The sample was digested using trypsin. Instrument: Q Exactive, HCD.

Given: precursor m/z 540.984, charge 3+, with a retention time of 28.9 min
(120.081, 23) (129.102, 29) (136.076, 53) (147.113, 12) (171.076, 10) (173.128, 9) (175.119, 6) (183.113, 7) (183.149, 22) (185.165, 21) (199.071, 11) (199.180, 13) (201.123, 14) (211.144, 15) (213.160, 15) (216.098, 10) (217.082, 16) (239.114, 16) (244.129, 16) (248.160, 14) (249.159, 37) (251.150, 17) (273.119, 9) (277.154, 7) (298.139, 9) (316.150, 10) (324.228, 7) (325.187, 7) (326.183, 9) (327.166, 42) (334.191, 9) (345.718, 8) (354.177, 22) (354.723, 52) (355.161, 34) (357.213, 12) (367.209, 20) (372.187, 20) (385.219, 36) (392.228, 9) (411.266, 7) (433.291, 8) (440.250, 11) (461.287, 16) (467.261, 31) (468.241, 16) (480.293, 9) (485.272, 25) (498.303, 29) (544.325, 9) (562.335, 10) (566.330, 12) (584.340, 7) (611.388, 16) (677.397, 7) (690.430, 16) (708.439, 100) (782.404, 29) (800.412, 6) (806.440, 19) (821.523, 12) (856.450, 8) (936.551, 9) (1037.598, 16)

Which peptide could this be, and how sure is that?
QSGVIVTDLPILHTK
Conf.: secure
Runners-up: -

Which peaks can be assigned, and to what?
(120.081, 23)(?) (129.102, 29)(y1-H2O) (136.076, 53)(?) (147.113, 12)(y1) (171.076, 10)(?) (173.128, 9)(internal VT-CO) (175.119, 6)(?) (183.113, 7)(internal VT-H2O) (183.149, 22)(internal LP-CO) (185.165, 21)(internal VI-CO) (199.071, 11)(b2-NH3) (199.180, 13)(?) (201.123, 14)(internal VT) (211.144, 15)(internal LP) (213.160, 15)(internal VI) (216.098, 10)(b2) (217.082, 16)(internal TD) (239.114, 16)(internal HT) (244.129, 16)(internal SGV) (248.160, 14)(y2) (249.159, 37)(?) (251.150, 17)(internal LH) (273.119, 9)(b3) (277.154, 7)(?) (298.139, 9)(internal VTD-H2O) (316.150, 10)(internal VTD) (324.228, 7)(internal LPI) (325.187, 7)(?) (326.183, 9)(?) (327.166, 42)(?) (334.191, 9)(?) (345.718, 8)(y6-H2O(2+)) (354.177, 22)(b4-H2O) (354.723, 52)(y6(2+)) (355.161, 34)(b4-NH3) (357.213, 12)(internal SGVI) (367.209, 20)(y3-H2O) (372.187, 20)(b4) (385.219, 36)(y3) (392.228, 9)(?) (411.266, 7)(y7(2+)) (433.291, 8)(?) (440.250, 11)(?) (461.287, 16)(internal PILH) (467.261, 31)(b5-H2O) (468.241, 16)(b5-NH3) (480.293, 9)(y4-H2O) (485.272, 25)(b5) (498.303, 29)(y4) (544.325, 9)(?) (562.335, 10)(internal PILHT) (566.330, 12)(b6-H2O) (584.340, 7)(b6) (611.388, 16)(y5) (677.397, 7)(?) (690.430, 16)(y6-H2O) (708.439, 100)(y6) (782.404, 29)(b8-H2O) (800.412, 6)(b8) (806.440, 19)(?) (821.523, 12)(y7) (856.450, 8)(?) (936.551, 9)(y8) (1037.598, 16)(y9)